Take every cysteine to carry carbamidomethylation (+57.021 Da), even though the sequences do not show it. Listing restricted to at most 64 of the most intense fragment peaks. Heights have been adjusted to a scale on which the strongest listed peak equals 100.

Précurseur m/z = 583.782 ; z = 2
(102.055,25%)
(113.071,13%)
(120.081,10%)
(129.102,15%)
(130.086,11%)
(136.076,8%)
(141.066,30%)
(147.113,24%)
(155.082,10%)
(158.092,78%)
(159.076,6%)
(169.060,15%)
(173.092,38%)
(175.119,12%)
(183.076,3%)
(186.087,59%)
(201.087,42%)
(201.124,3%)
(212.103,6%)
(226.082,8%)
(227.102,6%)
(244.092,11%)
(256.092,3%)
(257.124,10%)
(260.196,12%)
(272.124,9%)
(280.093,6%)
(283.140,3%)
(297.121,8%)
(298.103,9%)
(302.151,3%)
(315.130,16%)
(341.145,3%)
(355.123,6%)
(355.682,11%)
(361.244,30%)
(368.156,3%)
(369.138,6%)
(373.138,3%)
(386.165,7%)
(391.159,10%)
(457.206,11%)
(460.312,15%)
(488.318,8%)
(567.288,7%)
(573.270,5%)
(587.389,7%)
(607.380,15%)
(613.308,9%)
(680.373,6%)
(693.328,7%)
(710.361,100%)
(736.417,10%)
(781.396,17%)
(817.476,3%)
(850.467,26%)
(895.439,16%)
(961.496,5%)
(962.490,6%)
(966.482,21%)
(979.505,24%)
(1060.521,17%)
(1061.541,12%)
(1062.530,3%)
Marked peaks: y1 +R at 175.119 | y5 at 613.308 | y6 +P at 710.361 | y6^2 at 355.682 | y7 +A at 781.396 | y8 +N at 895.439 | y9 +A at 966.482 | b2 +AE at 201.087 | b3 +A at 272.124 | b4 +N at 386.165 | b5 +A at 457.206 | y1-NH3 at 158.092 | y6-NH3 at 693.328 | b2-H2O at 183.076 | b4-H2O at 368.156 | b4-NH3 at 369.138 | a2 at 173.092 | int(PG) at 155.082 | int(AN) at 186.087 | int(ANA) at 257.124 | int(NAP) at 283.140 | int(EAN-H2O) at 297.121 | int(PGF) at 302.151 | int(EAN) at 315.130 | E immonium at 102.055 | F immonium at 120.081
Call: AEANAPGFFSR
Match probability: 0.99
Explained intensity: 57%
Bond coverage: 6 of 10
Order not fixed by the main ion series: A1-E2, G7-S10

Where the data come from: Digestion: trypsin. Instrument used: Q Exactive HF. Fragmentation used: HCD.